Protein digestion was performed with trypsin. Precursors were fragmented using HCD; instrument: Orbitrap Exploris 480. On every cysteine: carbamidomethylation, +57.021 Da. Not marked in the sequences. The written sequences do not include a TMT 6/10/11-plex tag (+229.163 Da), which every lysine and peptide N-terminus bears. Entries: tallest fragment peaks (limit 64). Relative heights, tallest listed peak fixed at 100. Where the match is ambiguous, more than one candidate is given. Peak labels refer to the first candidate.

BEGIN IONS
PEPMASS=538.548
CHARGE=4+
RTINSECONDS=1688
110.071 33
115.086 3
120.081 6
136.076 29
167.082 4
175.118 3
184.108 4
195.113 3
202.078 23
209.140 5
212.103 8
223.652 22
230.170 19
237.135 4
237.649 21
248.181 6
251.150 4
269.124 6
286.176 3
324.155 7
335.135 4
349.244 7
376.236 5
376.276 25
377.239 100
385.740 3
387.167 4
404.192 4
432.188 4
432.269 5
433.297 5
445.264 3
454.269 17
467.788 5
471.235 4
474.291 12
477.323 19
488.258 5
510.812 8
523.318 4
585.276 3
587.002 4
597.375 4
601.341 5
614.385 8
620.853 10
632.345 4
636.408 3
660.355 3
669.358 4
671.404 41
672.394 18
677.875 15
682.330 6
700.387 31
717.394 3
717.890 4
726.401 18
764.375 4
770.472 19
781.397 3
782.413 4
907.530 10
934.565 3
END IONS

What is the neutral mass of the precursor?
A neutral mass of 2150.163 Da follows from (m/z − 1.00728) × 4.

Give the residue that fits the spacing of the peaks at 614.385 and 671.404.
Here the gap is 57.019, a match for glycine (G) with its residue mass of 57.021.

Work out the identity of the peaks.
[(110.071, "immonium H"), (120.081, "immonium F"), (136.076, "immonium Y"), (184.108, "internal PN-CO"), (195.113, "internal PP"), (209.140, "internal HV-CO"), (212.103, "internal PN"), (230.170, "tag ion"), (237.135, "internal HV"), (251.150, "internal LH"), (269.124, "internal PNG"), (324.155, "internal PPE"), (335.135, "internal NGY"), (349.244, "a1"), (376.276, "y1"), (377.239, "b1"), (385.740, "y5^2"), (432.188, "internal PNGY"), (445.264, "y6-H2O^2"), (454.269, "y6^2"), (471.235, "internal GYLH"), (474.291, "b2"), (477.323, "y2"), (510.812, "y7^2"), (614.385, "y3"), (620.853, "y9^2"), (669.358, "y10-NH3^2"), (671.404, "y4"), (672.394, "a4"), (677.875, "y10^2"), (682.330, "internal PNGYLH"), (700.387, "b4"), (717.394, "y11-H2O^2"), (717.890, "y11-NH3^2"), (726.401, "y11^2"), (770.472, "y5"), (782.413, "y12-NH3^2"), (907.530, "y6")]

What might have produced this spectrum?
FPPEPNGYLHVGHTK, 0.99

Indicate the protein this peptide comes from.
Glutamine--tRNA ligase (EG352_09325, A0AAD0YVZ2, Chryseobacterium indologenes), residues 32 to 46 (shared; other genes: 5).

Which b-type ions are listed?
b1, b2 and b4.